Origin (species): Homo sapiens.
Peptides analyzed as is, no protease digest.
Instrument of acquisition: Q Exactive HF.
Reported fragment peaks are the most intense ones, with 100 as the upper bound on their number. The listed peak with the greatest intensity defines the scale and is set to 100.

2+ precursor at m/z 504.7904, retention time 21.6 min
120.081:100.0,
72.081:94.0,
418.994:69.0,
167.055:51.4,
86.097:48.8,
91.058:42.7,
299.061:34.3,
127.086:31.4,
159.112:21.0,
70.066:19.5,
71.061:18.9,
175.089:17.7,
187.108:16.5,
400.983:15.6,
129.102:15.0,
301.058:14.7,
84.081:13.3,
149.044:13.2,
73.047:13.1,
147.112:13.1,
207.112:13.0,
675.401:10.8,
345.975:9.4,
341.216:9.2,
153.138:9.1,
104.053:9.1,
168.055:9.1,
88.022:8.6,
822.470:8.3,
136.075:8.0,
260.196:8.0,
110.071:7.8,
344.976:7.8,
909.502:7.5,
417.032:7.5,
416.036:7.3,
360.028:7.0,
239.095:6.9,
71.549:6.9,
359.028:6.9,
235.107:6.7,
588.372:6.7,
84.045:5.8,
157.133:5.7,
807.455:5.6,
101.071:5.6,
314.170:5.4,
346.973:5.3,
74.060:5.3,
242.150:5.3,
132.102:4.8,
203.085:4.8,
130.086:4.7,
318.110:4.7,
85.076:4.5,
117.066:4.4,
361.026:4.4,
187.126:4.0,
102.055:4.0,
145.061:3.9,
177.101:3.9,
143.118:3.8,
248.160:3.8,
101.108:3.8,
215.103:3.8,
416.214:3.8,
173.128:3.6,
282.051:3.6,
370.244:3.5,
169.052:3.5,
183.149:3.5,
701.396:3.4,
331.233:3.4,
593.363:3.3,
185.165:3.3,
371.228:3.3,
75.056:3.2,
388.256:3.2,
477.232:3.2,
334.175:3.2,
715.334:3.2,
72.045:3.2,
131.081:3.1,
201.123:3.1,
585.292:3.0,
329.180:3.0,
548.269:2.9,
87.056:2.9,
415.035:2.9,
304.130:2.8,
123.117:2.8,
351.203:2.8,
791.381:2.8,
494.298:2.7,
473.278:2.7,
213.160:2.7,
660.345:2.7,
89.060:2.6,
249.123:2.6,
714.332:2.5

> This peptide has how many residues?
It contains 9 residues.

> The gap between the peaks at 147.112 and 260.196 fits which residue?
gap=113.084; residue=leucine or isoleucine (L/I); residue mass=113.084

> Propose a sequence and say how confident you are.
VSFSSLQIK
Certainty: firm, 99%

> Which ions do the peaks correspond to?
147.112 y1, 260.196 y2, 388.256 y3, 588.372 y5, 675.401 y6, 822.470 y7, 909.502 y8, 187.108 b2, 334.175 b3, 129.102 y1-H2O, 130.086 y1-NH3, 370.244 y3-H2O, 371.228 y3-NH3, 159.112 a2, 329.180 SLQ internal, 416.214 SSLQ internal, 72.081 V immonium, 84.045 Q-NH3 immonium, 84.081 K-NH3 immonium, 86.097 L/I immonium, 101.071 Q immonium, 101.108 K immonium, 120.081 F immonium

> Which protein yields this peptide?
Hepatitis A virus cellular receptor 1 (HAVCR1, Q96D42), residues 330 to 338.